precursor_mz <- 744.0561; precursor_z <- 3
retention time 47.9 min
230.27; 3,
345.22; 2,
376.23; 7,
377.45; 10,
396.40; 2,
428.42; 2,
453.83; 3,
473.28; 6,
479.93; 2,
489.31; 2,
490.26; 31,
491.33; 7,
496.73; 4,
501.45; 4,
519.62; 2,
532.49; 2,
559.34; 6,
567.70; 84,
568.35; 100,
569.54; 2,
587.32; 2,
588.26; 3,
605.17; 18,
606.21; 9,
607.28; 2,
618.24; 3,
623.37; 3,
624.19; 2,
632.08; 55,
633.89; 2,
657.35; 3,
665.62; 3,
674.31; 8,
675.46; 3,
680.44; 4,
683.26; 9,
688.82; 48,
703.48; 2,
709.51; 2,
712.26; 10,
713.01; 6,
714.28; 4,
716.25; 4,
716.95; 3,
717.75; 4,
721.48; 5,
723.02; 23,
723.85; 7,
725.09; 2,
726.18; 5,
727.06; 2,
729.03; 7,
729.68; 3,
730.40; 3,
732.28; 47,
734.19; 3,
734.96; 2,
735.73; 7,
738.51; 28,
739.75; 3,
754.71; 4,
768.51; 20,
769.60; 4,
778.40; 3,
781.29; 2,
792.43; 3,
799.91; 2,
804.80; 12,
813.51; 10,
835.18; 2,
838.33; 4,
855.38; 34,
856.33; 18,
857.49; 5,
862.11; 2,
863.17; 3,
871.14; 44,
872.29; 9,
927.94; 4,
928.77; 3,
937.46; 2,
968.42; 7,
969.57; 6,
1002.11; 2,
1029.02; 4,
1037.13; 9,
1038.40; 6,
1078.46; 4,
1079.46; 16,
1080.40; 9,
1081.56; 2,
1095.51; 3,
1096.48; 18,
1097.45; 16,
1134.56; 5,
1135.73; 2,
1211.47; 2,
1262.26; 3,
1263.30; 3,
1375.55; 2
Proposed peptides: {"(tmt)-RNYENLDQLSYDNK(tmt)": "99%"}
Modified residues: a TMT 6/10/11-plex tag on the N-terminus and a TMT 6/10/11-plex tag on K14; Molecular formula: C91[13C]8H154N24[15N]2O32; Theoretical neutral mass: 2229.1432 Da; Mass error: +1.5 ppm; Intensity explained: 59%; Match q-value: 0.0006; Measured neutral mass: 2229.146 Da
Peak annotations: 376.23: y(1), 473.28: y(2)-NH3, 490.26: y(2), 491.33: y(2) M+1, 567.70: b(7)²⁺, 587.32: y(3)-H2O, 588.26: y(3)-NH3, 605.17: y(3), 632.08: b(8)²⁺, 688.82: b(9)²⁺, 723.02: b(10)-H2O²⁺, 732.28: b(10)²⁺, 768.51: y(4), 769.60: y(4) M+1, 792.43: b(4), 804.80: b(11)-NH3²⁺ or b(11)-H2O²⁺, 813.51: b(11)²⁺, 838.33: y(5)-NH3, 855.38: y(5), 856.33: y(5) M+1, 871.14: b(12)²⁺, 927.94: b(13)²⁺, 968.42: y(6), 1079.46: y(7)-NH3, 1080.40: y(7)-NH3 M+1, 1096.48: y(7), 1097.45: y(7) M+1, 1134.56: b(7), 1135.73: b(7) M+1, 1211.47: y(8)

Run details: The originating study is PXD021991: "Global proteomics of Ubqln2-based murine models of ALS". The study covers Homo sapiens and Mus musculus. Recorded for this sample: material: hippocampus; tmt channels: Ubqln2 knockout and wild type littermates mixed; method: TMT10-plex SPS-MS3, Orbitrap Fusion; fraction: 1. Digested with trypsin. Peptide fragmentation: CID. Fragments were measured at unit resolution, so match them within 0.5 m/z.